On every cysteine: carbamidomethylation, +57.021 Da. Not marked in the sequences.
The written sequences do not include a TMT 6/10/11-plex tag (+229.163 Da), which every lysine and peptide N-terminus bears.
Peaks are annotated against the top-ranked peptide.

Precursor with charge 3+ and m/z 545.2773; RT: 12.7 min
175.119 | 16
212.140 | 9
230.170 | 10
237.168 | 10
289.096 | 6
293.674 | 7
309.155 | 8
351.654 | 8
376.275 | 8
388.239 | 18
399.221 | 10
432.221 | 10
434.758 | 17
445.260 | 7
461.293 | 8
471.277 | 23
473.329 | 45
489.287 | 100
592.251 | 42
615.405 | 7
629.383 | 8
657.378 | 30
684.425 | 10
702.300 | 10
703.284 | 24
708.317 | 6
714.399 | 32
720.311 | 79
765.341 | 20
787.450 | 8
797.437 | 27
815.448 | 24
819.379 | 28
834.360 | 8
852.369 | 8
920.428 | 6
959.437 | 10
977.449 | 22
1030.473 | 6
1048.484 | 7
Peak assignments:
175.119: y1
230.170: whole tag
289.096: int(QC)
351.654: y5-H2O^2
388.239: b2
432.221: y3
461.293: a3
471.277: b3-H2O
489.287: b3
592.251: y4
629.383: a5
657.378: b5
702.300: y5-H2O
703.284: y5-NH3
714.399: b6
720.311: y5
787.450: a7
797.437: b7-H2O
815.448: b7
819.379: y6
920.428: y7
959.437: y8-H2O
977.449: y8
1030.473: y9-H2O
1048.484: y9
Ranked matches:
- SATPAGTVQCQER [0.99]
Matched intensity: 76%
Bond coverage: 10 of 12
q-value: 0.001
Observed mass: 1632.810 Da

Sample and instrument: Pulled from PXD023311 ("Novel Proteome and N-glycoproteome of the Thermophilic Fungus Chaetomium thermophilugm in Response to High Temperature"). Species: Thermochaetoides thermophila. Sample details: strain: CGMCC 3.17990; material: mycelium; medium: CCM medium; time: 3 days growth; temperature: 30, 50 and 55 °C mixed in one TMT set; fraction: 4. The proteins were cleaved with trypsin. Tandem mass spectra were obtained on Q Exactive Plus by means of HCD fragmentation.